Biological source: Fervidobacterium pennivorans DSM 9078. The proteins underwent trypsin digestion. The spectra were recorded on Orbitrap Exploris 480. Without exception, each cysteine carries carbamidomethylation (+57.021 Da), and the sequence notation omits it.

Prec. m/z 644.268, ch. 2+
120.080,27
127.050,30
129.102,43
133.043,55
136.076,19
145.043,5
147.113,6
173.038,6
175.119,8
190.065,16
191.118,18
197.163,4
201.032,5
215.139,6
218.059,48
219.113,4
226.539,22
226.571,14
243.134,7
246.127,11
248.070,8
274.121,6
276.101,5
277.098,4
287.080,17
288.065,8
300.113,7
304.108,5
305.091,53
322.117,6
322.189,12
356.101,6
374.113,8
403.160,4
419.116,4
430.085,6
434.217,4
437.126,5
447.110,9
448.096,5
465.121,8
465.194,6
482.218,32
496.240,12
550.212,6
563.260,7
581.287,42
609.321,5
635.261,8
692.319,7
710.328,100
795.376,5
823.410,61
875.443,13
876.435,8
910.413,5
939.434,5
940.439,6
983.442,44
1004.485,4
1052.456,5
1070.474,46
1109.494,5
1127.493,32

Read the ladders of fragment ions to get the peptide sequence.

The precursor appears at m/z 644.268 with charge 2+; its neutral mass is 1286.521 Da.

y ions, from the C-terminus, starting at water plus a proton (19.018):
y2 322.189: +303.171 = a gap that may be F + R (this step gives no order)
y3 482.218: +160.029 = C(+57.02)
y4 581.287: +99.069 = V
y5 710.328: +129.041 = E
y6 823.410: +113.082 = L/I
y7 983.442: +160.032 = C(+57.02)
y8 1070.474: +87.032 = S
y9 1127.493: +57.019 = G
Taking the last y ion from MH+ leaves 160.04 = C(+57.02)

b ladder, starting at 1.007 for a proton, read from the N-terminus:
b2 218.059: +217.052 = a gap that may be C(+57.02) + G (this step gives no order)
b3 305.091: +87.032 = S
b4 465.121: +160.030 = C(+57.02)

Result: CGSCLEVC[303.171 Da], incomplete where a mass is shown. I and L are not distinguished.

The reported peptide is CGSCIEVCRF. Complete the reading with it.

Gap 303.171 -> RF (303.170)
The whole peptide comes to 1286.521 Da, against 1286.521 measured.

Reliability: 99%
Annotated peaks:
* 120.080 = imm. F
* 133.043 = a(1)
* 190.065 = a(2)
* 215.139 = internal IE-CO
* 218.059 = b(2)
* 243.134 = internal IE
* 246.127 = internal CI-CO
* 248.070 = internal SC
* 274.121 = internal CI
* 277.098 = a(3)
* 287.080 = b(3)-H2O
* 305.091 = b(3)
* 322.189 = y(2)
* 437.126 = a(4)
* 447.110 = b(4)-H2O
* 465.121 = b(4)
* 465.194 = y(3)-NH3
* 482.218 = y(3)
* 581.287 = y(4)
* 635.261 = prec-H2O++
* 692.319 = y(5)-H2O
* 710.328 = y(5)
* 823.410 = y(6)
* 983.442 = y(7)
* 1052.456 = y(8)-H2O
* 1070.474 = y(8)
* 1109.494 = y(9)-H2O
* 1127.493 = y(9)